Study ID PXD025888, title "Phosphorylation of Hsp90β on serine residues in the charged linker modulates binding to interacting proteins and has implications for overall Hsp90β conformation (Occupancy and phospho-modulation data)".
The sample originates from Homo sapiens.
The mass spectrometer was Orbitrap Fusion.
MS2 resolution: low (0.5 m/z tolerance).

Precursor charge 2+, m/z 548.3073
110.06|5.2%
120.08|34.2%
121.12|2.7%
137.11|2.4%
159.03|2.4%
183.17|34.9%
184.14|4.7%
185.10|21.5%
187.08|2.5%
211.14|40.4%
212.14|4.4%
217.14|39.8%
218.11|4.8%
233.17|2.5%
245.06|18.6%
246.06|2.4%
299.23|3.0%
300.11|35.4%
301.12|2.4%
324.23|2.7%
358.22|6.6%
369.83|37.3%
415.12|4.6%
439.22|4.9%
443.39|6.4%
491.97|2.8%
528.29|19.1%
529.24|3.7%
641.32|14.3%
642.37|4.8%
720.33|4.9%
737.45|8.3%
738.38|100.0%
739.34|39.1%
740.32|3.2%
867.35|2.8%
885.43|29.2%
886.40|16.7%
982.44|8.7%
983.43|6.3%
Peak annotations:
185.10  y1
300.11  y2
415.12  y3
528.29  y4
641.32  y5
738.38  y6
369.83  y6^2
885.43  y7
443.39  y7^2
982.44  y8
491.97  y8^2
211.14  b2
358.22  b3
720.33  y6-H2O
867.35  y7-H2O
183.17  a2
120.08  F immonium
529.24  y4 13C
642.37  y5 13C
739.34  y6 13C
886.40  y7 13C
983.43  y8 13C
Likeliest peptide: LPFPIIDDR(+10), 0.99
Precursor mass error: +0.1 ppm
Matched intensity: 80%
Bonds covered: 8 of 8
Organism: Homo sapiens